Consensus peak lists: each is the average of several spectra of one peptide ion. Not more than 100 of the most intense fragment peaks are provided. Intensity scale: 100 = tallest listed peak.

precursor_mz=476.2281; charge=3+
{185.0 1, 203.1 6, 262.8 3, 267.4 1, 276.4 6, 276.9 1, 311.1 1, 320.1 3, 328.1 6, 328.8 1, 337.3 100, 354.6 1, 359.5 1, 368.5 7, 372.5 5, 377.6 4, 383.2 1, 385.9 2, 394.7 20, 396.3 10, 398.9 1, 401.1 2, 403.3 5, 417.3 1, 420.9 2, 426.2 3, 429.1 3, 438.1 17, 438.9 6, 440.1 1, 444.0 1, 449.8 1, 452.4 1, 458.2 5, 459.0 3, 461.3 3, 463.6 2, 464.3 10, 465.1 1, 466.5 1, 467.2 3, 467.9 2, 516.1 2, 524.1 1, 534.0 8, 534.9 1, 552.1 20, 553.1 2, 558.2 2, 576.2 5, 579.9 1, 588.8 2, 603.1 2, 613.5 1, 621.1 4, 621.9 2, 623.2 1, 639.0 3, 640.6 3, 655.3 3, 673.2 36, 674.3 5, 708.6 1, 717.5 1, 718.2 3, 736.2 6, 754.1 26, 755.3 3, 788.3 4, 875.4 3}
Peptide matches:
  YSSTISDPDTNVK: very strong
Modifications: none | Chemical formula: C60H95N15O25 | Calculated mass: 1425.6624 Da | Source protein: 2-oxoglutarate dehydrogenase E1 component (sucA, P0AFG3) | Location: 76-88 | Species: Escherichia coli | Order not shown by the fragments: Y1-I5, D9-V12
Interpreted peaks:
y6^2+: 337.3
b7-H2O^2+: 368.5
b7^2+: 377.6
y7^2+: 394.7
b8^2+: 426.2
y8^2+: 438.1
b5: 552.1
b5 M+1: 553.1
y5: 576.2
b12^2+: 640.6
y6: 673.2
y6 M+1: 674.3
b7-H2O: 736.2
b7: 754.1
y7: 788.3
y8: 875.4

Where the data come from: The sample is from Escherichia coli. Peptides were fragmented with CID. Fragments were measured at unit resolution, so match them within 0.5 m/z.